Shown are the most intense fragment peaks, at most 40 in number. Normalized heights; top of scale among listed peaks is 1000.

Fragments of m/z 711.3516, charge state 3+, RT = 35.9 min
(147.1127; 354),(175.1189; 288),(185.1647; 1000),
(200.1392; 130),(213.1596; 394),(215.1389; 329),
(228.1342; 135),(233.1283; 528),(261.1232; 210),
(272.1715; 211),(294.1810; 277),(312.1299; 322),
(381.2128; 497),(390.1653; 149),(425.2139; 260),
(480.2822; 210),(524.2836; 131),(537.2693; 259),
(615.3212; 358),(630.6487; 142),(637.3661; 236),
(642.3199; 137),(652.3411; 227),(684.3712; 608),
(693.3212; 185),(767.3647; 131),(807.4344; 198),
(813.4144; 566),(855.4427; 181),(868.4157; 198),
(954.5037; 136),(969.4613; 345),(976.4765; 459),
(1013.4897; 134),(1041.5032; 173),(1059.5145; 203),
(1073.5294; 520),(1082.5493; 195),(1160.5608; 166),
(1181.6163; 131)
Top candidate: VLSSHLSTM[Oxidation]SPYEGFVSFK
Probability correct: 0.99
Monoisotopic mass: 2131.0296 Da
Precursor mass error: +1.6 ppm
Matched intensity: 70%
Cleavages seen: 12 of 18
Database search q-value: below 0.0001
Organism: Aliivibrio salmonicida
Ions assigned: 185.1647: a2, 684.3712: y6, 813.4144: y7, 233.1283: PY-CO internal, 1073.5294: y9, 381.2128: y3, 976.4765: y8, 213.1596: b2, 147.1127: y1, 312.1299: SSH internal, 294.1810: y2, 425.2139: LSSH internal, 537.2693: y9 2+, 637.3661: b6, 261.1232: PY internal, 480.2822: y4, 1059.5145: b10, 807.4344: b8-H2O, 693.3212: PYEGFV internal, 1041.5032: b10-H2O, 1160.5608: y10, 390.1653: PYE internal, 524.2836: b5

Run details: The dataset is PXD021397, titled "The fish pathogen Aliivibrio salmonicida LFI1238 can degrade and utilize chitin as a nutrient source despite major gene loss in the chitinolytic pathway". The sample originates from Aliivibrio salmonicida LFI1238. Proteins were subjected to digestion with trypsin. Mass spectrometer: Q Exactive. Fragmentation method: HCD.